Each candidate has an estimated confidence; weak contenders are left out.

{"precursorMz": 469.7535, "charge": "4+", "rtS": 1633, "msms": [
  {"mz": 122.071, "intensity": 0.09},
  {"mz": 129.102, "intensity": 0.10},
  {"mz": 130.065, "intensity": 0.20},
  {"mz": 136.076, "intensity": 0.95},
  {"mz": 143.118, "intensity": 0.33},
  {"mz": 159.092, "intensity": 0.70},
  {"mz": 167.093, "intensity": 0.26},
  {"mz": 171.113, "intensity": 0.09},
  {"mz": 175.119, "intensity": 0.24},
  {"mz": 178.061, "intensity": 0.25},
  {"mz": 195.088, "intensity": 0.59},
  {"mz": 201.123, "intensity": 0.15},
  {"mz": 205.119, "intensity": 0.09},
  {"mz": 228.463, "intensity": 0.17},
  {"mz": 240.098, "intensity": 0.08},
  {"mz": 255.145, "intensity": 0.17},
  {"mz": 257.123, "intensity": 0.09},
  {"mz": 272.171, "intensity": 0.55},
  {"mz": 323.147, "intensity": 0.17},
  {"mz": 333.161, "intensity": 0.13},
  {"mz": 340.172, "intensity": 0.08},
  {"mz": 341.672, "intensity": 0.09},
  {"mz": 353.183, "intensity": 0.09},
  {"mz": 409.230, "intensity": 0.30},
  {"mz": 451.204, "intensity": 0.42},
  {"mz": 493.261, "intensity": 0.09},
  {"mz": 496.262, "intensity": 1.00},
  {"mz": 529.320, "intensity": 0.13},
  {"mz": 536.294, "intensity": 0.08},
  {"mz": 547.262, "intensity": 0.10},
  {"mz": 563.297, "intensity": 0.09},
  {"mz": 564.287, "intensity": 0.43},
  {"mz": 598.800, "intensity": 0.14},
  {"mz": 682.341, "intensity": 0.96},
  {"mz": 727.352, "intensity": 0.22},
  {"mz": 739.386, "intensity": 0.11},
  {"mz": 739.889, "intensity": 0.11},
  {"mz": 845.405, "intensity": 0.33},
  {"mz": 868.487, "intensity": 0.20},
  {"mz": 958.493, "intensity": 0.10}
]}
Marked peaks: 175.119: y1 +R, 529.320: y4 +PKE, 868.487: y7 +PEL, 739.386: y12 2+, 493.261: y12 3+, 171.113: b2 +AV, 143.118: a2, 739.889: y12 2+ isotope
Top candidate: AVEVTQDHKPELPKER (0.90)
Theoretical neutral mass: 1874.9850 Da | Precursor mass error: -0.1 ppm | Intensity explained: 12% | Backbone bonds with an ion: 5 of 15 | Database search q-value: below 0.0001 | From protein: Protein phosphatase 1D (PPM1D, O15297) | Position in protein: 210-225 | Species: Homo sapiens | Neutral mass: 1874.985 Da

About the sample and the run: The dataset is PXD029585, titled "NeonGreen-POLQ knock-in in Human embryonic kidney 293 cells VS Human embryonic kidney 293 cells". Organism of origin: Homo sapiens. Recorded for this sample: strain: HEK-293T; material: nuclear extract; extract: mNeonGreen-Trap immunoprecipitation. Proteins were digested with trypsin. These are HCD spectra acquired on Orbitrap Exploris 480.